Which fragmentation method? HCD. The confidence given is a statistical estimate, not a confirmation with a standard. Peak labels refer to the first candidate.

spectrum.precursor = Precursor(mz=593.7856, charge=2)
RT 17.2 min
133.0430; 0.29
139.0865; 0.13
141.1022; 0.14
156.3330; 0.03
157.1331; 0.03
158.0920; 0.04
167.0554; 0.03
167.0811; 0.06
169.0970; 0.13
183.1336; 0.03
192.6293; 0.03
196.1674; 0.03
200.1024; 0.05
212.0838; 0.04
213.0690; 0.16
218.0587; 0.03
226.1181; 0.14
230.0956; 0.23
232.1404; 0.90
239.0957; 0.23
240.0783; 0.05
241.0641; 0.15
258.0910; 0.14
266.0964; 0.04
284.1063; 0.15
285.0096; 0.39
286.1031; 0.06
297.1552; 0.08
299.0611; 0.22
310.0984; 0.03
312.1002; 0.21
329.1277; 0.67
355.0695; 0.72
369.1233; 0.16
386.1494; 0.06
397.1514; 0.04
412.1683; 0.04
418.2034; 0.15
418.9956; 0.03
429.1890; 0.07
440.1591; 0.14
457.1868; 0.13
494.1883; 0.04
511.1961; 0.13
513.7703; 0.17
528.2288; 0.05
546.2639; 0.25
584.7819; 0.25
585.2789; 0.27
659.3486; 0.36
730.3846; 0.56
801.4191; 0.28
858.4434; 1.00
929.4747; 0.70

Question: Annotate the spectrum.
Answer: 133.0430 is a1, 141.1022 is internal-PA-CO, 158.0920 is y1-NH3, 169.0970 is internal-PA, 200.1024 is internal-QA, 226.1181 is internal-PAG, 230.0956 is a2, 232.1404 is y2, 240.0783 is b2-H2O, 258.0910 is b2, 297.1552 is internal-PAGA, 329.1277 is b3, 386.1494 is b4, 418.2034 is y4, 429.1890 is a5, 457.1868 is b5, 513.7703 is y11^2+, 528.2288 is b6, 546.2639 is y5, 584.7819 is precursor-H2O^2+, 585.2789 is precursor-H2O^2+ 13C, 659.3486 is y6, 730.3846 is y7, 801.4191 is y8, 858.4434 is y9, 929.4747 is y10

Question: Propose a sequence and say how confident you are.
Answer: C[+57.0215]PAGAALQADGR [0.99]

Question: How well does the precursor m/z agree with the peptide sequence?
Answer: Calculated m/z 593.7853 implies an error of +0.5 ppm.